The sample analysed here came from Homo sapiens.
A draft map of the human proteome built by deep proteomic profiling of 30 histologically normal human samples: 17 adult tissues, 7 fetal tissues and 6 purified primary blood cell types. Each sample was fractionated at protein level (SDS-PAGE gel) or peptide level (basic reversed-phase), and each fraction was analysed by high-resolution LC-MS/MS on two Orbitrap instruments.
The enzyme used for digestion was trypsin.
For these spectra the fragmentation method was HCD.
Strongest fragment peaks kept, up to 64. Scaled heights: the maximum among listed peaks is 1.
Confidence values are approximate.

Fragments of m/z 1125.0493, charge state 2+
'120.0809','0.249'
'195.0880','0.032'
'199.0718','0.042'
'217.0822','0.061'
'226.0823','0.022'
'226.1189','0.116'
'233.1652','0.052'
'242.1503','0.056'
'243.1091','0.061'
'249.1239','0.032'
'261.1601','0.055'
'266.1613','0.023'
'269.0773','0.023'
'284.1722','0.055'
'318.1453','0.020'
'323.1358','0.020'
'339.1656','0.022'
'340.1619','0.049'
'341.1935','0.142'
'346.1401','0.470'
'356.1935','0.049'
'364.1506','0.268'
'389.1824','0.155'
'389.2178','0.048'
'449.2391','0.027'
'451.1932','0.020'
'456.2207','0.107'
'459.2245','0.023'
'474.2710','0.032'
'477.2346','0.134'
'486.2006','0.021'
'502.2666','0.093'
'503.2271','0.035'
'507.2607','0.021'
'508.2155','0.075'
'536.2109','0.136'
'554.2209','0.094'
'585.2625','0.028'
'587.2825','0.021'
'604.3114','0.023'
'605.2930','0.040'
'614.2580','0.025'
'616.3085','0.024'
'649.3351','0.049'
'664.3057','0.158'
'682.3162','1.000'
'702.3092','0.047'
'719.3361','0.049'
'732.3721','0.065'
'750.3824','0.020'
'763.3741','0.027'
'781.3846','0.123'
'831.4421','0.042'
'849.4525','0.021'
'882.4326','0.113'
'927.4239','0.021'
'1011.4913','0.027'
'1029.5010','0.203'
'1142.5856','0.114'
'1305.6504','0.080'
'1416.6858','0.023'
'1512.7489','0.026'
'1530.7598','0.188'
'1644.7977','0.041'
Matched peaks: 120.0809 [immonium F]; 195.0880 [int(GH)]; 199.0718 [b2-H2O]; 217.0822 [b2]; 226.1189 [int(PQ)]; 233.1652 [int(FL-CO)]; 242.1503 [int(LQ)]; 243.1091 [int(QN)]; 249.1239 [int(TF)]; 261.1601 [int(FL)]; 266.1613 [y2-H2O]; 284.1722 [y2]; 340.1619 [int(QNP)]; 341.1935 [y3]; 346.1401 [b3-H2O]; 356.1935 [int(LQN)]; 364.1506 [b3]; 389.1824 [int(PQY)]; 389.2178 [int(FLQ)]; 449.2391 [a4]; 456.2207 [y4]; 459.2245 [b4-H2O]; 477.2346 [b4]; 502.2666 [int(PQYI)]; 503.2271 [int(NPQY)]; 536.2109 [int(PEDGH)]; 585.2625 [y5]; 587.2825 [b5-H2O]; 605.2930 [b5]; 649.3351 [int(PQYIF)]; 664.3057 [y6-H2O]; 682.3162 [y6]; 702.3092 [b6-NH3]; 719.3361 [b6]; 750.3824 [int(PQYIFT)]; 763.3741 [y7-H2O]; 781.3846 [y7]; 882.4326 [y8]; 927.4239 [b8-NH3]; 1011.4913 [y9-H2O]; 1029.5010 [y9]; 1142.5856 [y10]; 1305.6504 [y11]; 1416.6858 [y12-NH3]; 1512.7489 [y13-H2O]; 1530.7598 [y13]; 1644.7977 [y14]
Interpretation: DTFLQNPQYIFTVPEDGHK (confident)
Modifications: none; Theoretical neutral mass: 2248.0800 Da; Explained intensity: 90%; From protein: Calpain-6 (CAPN6, Q9Y6Q1); Residues the ladder does not order: D1-T2, P7-Q8, H18-K19